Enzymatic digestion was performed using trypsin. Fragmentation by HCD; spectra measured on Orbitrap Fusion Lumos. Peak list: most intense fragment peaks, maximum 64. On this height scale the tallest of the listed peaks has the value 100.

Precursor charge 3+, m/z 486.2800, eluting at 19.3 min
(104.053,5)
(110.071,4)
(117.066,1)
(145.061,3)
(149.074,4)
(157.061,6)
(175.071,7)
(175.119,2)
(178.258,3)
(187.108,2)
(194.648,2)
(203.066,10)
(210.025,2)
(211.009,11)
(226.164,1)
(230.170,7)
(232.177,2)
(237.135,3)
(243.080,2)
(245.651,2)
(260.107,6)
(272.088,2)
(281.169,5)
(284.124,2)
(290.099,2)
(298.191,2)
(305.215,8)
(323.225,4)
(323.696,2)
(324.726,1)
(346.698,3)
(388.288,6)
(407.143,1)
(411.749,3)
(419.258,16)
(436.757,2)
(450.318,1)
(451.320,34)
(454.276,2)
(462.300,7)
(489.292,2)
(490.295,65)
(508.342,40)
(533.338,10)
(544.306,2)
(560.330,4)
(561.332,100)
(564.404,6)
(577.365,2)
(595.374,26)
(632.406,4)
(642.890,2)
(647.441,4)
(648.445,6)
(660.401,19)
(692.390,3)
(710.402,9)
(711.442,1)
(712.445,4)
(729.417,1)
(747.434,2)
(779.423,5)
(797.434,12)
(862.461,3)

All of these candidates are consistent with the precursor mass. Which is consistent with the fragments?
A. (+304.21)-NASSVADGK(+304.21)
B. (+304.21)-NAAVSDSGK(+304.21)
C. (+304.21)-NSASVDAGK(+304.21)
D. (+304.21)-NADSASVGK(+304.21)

B, which is (+304.21)-NAAVSDSGK(+304.21). b and y ions that find a matching peak: 5 for A, 13 for B, 4 for C and 5 for D.

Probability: 0.99
Assigned peaks:
561.332: b3
490.295: b2
508.342: y2
451.320: y1
595.374: y3
660.401: b4
419.258: b1
797.434: y5
533.338: a3
203.066: int SD
710.402: y4
305.215: intact tag
175.071: int SD-CO
462.300: a2
779.423: y5-H2O
632.406: a4
692.390: y4-H2O
862.461: b6
346.698: y4-H2O++
145.061: int SG
187.108: int VS
747.434: b5
290.099: int SDS
272.088: int SDS-H2O
577.365: y3-H2O
298.191: y3++
544.306: b3-NH3
226.164: y1++
729.417: b5-H2O
117.066: int SG-CO